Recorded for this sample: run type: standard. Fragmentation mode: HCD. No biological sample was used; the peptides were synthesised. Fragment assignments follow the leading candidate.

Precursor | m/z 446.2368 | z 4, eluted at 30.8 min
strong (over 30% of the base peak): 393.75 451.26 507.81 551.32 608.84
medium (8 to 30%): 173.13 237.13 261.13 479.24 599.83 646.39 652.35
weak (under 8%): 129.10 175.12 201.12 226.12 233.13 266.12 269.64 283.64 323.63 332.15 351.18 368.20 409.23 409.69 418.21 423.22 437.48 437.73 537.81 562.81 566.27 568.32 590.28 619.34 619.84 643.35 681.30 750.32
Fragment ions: 173.13 is internal-SL-CO | 175.12 is y1 | 201.12 is internal-SL | 237.13 is b2 | 283.64 is b5++ | 332.15 is b6-H2O++ | 351.18 is b3 | 393.75 is y6++ | 451.26 is y7++ | 479.24 is b4 | 507.81 is y8++ | 551.32 is y9++ | 566.27 is b5 | 599.83 is y10-H2O++ | 608.84 is y10++ | 643.35 is y11-H2O++ | 652.35 is y11++ | 681.30 is b6 | 750.32 is b7-H2O
Putative peptide: VHNQSDSLDLRQLTR
Match probability: 99%
Alternatives: none in contention
Mods: none | Formula: C73H124N26O26 | Explained intensity: 78% | Cleavages seen: 9 of 14 | Neutral mass: 1780.918 Da